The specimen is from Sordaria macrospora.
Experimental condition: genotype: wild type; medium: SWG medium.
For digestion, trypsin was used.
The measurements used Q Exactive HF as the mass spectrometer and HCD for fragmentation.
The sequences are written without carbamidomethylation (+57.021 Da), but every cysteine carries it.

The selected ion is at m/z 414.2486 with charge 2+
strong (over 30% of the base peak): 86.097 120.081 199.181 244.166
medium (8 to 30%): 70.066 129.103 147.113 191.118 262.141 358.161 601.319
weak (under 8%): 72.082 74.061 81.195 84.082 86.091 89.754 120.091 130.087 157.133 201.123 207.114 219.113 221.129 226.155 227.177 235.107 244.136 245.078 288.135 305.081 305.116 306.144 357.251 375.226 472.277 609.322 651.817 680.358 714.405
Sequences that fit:
  LLEDIPK: high
Mods: none; Formula: C38H66N8O12; Precursor error: +3.2 ppm; Share of listed intensity explained: 66%; Backbone bonds with an ion: 6 of 6; Protein: Ribosomal protein L9 domain-containing protein (SMACR_12605, A0A8S8ZSF0); Taxon: Sordaria macrospora; Observed mass: 826.483 Da; Residues the ladder does not order: none
What each peak is: 86.097 is imm L/I | 244.166 is y2 | 199.181 is a2 | 147.113 is y1 | 358.161 is int(LED) | 601.319 is y5 | 70.066 is imm P | 129.103 is y1-H2O | 84.082 is imm K-NH3 | 226.155 is y2-H2O | 130.087 is y1-NH3 | 357.251 is y3 | 245.078 is int(ED) | 714.405 is y6 | 472.277 is y4 | 227.177 is b2